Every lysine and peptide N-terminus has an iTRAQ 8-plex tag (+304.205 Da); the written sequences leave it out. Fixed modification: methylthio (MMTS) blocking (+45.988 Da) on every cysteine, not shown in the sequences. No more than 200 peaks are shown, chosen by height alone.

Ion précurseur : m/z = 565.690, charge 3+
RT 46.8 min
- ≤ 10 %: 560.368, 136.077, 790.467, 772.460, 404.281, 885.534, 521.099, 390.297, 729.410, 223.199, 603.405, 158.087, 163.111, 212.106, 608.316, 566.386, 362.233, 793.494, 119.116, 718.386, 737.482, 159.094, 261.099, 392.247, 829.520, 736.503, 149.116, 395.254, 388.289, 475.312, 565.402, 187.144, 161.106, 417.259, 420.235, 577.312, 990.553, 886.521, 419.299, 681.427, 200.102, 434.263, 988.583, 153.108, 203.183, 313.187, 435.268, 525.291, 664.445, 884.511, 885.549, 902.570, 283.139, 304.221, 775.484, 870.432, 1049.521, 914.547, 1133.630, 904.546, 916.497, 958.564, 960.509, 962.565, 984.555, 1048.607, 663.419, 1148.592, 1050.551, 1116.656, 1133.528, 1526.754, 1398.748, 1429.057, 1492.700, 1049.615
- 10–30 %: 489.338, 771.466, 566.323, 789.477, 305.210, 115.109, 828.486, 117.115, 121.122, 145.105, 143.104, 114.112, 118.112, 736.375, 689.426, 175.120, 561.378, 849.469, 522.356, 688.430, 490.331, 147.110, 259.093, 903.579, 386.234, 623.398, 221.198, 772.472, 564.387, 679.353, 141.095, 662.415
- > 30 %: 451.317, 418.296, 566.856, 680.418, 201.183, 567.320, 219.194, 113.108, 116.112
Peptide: IAAQTLLGTAK
Chance of being right: 99%
Formula: C62[13C]14H135N19[15N]2O21; Calculated mass: 1694.0552 Da; Share of listed intensity explained: 41%; Protein match: Pyrroline-5-carboxylate reductase 3 (PYCR3, Q53H96); Position in protein: 208-218; Taxon: Homo sapiens; Precursor neutral mass: 1694.048 Da; Stretches of unproven order: none
What each peak is: 113.108 (reporter ion) | 114.112 (reporter ion) | 115.109 (reporter ion) | 116.112 (reporter ion) | 117.115 (reporter ion) | 118.112 (reporter ion) | 119.116 (reporter ion) | 121.122 (reporter ion) | 390.297 (a1) | 418.296 (b1) | 419.299 (b1+i) | 451.317 (y1) | 489.338 (b2) | 522.356 (y2) | 560.368 (b3) | 623.398 (y3) | 662.415 (y4-H2O) | 663.419 (y4-H2O+i) | 680.418 (y4) | 681.427 (y4+i) | 688.430 (b4) | 771.466 (b5-H2O) | 772.472 (b5-H2O+i) | 775.484 (y5-H2O) | 789.477 (b5) | 793.494 (y5) | 885.534 (b6-NH3) | 902.570 (b6)

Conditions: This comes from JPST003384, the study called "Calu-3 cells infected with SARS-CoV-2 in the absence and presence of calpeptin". The specimen is from Homo sapiens. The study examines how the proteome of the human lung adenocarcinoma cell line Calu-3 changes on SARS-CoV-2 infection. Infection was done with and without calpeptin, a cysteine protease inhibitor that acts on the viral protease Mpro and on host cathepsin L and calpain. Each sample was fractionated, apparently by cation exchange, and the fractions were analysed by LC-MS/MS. Sample details: strain: Calu-3; material: cells. Digestion of the proteins employed trypsin. The mass spectrometer was TripleTOF 5600.